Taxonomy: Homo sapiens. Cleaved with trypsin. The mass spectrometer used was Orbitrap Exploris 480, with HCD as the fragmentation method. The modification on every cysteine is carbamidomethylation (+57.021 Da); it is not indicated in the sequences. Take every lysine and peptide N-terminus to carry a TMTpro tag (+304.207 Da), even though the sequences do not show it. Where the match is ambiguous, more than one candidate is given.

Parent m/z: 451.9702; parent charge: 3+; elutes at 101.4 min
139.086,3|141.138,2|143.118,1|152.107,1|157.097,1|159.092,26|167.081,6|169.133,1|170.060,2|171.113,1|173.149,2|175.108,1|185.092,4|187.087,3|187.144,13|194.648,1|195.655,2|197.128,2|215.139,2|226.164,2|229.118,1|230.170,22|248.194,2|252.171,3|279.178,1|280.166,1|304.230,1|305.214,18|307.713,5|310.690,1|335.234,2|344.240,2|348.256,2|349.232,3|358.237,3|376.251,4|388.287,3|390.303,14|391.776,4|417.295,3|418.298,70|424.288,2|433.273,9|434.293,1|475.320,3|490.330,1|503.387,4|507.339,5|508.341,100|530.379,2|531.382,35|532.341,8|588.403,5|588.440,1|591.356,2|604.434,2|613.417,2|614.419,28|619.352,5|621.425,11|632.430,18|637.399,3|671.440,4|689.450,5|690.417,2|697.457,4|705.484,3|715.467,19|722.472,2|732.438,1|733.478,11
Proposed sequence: LLTTIGK
How sure: 90%
Close rivals: ILTTLGK - 5%
Elemental formula: C50[13C]14H114N10[15N]4O16
Monoisotopic mass: 1352.8888 Da
Precursor mass error: -0.0 ppm
Measured neutral mass: 1352.889 Da
Order taken from the database: none
Marked peaks (top candidate): 226.164 y1++ | 508.341 y2 | 621.425 y3 | 722.472 y4 | 418.298 b1 | 531.382 b2 | 632.430 b3 | 733.478 b4 | 434.293 y1-NH3 | 490.330 y2-H2O | 614.419 b3-H2O | 715.467 b4-H2O | 390.303 a1 | 503.387 a2 | 604.434 a3 | 705.484 a4 | 143.118 internal IG-CO | 171.113 internal IG | 187.144 internal LT-CO | 197.128 internal LT-H2O | 215.139 internal LT | 305.214 cleaved tag